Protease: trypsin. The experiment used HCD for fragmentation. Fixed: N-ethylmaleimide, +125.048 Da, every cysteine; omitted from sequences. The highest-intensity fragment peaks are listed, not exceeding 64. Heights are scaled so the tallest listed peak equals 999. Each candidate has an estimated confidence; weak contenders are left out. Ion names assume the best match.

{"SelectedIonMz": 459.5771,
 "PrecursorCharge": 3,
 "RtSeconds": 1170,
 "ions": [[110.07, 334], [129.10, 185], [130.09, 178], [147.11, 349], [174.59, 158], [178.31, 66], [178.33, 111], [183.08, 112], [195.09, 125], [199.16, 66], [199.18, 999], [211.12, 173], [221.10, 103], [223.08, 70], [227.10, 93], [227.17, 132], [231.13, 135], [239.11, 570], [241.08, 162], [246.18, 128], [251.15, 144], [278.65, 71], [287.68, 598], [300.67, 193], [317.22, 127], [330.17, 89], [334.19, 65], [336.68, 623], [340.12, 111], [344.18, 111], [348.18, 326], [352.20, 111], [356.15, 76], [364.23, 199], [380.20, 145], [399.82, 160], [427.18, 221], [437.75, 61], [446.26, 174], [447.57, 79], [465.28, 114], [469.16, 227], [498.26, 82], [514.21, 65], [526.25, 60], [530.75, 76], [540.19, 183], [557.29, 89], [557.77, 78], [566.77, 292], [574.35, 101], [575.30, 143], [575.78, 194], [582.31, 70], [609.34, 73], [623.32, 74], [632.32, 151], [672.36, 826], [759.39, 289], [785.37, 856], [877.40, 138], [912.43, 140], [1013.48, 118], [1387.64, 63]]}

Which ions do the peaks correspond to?
110.07,imm H
129.10,y1-H2O+
130.09,y1-NH3+
147.11,y1+
199.18,a2+
211.12,internal-HT-CO
221.10,internal-HT-H2O
227.10,internal-PE
227.17,b2+
239.11,internal-HT
246.18,y2+
251.15,internal-IH
300.67,b5-H2O++
317.22,y3+
334.19,internal-IHT-H2O
336.68,y6++
344.18,b6-H2O++
352.20,internal-IHT
356.15,internal-PEE
364.23,b3+
380.20,y7++
427.18,internal-PEEA
446.26,y4+
465.28,b4+
530.75,b9++
557.29,y5-H2O+
566.77,y10-H2O++
575.30,y5+
575.78,y10++
623.32,y11-H2O++
632.32,y11++
672.36,y6+
759.39,y7+
912.43,y8+
1013.48,y9+

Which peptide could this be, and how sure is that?
#1 IIHTH[Oxidation]SPEEAVK | 0.90

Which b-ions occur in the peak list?
b2, b3, b4 and b9.